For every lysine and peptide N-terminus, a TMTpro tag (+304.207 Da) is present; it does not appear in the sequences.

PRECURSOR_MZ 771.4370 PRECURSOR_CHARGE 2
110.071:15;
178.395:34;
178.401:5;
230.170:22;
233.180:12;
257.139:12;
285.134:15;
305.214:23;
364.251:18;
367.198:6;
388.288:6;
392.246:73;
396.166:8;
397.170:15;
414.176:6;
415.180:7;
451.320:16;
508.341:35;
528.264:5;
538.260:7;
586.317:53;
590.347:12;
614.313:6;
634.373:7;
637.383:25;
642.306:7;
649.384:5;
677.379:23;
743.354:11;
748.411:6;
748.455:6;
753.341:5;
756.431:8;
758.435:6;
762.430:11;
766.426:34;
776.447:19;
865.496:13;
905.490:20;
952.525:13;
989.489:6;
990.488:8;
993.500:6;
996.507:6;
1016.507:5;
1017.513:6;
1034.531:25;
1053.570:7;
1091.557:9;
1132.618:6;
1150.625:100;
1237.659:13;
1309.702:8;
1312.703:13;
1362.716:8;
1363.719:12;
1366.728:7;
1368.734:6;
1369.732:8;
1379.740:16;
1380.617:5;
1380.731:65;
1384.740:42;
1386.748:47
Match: SPTSVEEGK (very high)
Mass error: +0.0 ppm; Explained intensity: 48%; Bonds covered: 8 of 8; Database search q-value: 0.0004; Measured neutral mass: 1540.859 Da
Labelled peaks:
305.21 whole tag
364.25 a1
392.25 b1
415.18 internal VEEG
451.32 y1
508.34 y2
590.35 b3
637.38 y3
649.38 a4
677.38 b4
748.41 y4-H2O
748.46 a5
758.44 b5-H2O
762.43 prec-H2O 2+
766.43 y4
776.45 b5
865.50 y5
905.49 b6
952.53 y6
1034.53 b7
1053.57 y7
1091.56 b8
1132.62 y8-H2O
1150.63 y8

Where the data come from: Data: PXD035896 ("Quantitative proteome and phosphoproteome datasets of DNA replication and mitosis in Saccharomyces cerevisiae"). Species: Saccharomyces cerevisiae. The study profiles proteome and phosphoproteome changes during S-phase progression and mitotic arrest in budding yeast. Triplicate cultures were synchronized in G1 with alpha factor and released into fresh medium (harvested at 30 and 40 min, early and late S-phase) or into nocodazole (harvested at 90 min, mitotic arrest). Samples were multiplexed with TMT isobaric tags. Experimental condition: strain: W303; material: cells; genotype: wild type; medium: YEPD (yeast extract, peptone, glucose); method: TMT isobaric labelling. Digest: trypsin. Method used for fragmentation: HCD.